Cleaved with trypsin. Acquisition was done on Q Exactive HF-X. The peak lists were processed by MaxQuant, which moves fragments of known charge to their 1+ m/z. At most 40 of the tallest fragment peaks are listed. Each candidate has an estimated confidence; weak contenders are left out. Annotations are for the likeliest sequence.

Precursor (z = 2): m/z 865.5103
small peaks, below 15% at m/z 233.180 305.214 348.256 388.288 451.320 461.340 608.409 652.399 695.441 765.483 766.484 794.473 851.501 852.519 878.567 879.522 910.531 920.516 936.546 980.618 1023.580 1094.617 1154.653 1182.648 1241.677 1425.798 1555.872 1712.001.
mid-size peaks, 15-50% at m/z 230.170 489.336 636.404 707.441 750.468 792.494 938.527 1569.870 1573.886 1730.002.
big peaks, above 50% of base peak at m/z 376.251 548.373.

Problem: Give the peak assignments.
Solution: 451.320 [y1+], 548.373 [y2+], 695.441 [y3+], 792.494 [y4+], 879.522 [y5+], 936.546 [y6+], 1023.580 [y7+], 1094.617 [y8+], 1241.677 [y9+], 376.251 [b1+], 489.336 [b2+], 636.404 [b3+], 707.441 [b4+], 794.473 [b5+], 851.501 [b6+], 938.527 [b7+], 1182.648 [b9+], 920.516 [b7-H2O+], 348.256 [a1+], 461.340 [a2+], 608.409 [a3+], 766.484 [a5+], 910.531 [a7+], 1154.653 [a9+], 305.214 [whole tag]

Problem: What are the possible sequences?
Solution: (tmtpro)-AIFASGSPFPK(tmtpro)
Est. probability: 0.99

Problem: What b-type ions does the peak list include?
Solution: b1, b2, b3, b4, b5, b6, b7 and b9.

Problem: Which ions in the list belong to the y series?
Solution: y1, y2, y3, y4, y5, y6, y7, y8 and y9.

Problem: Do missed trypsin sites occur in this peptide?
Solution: Zero.

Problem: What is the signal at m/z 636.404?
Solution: That's b3+ at m/z 636.404, in other words the first 3 residues (AIF), charge 1+.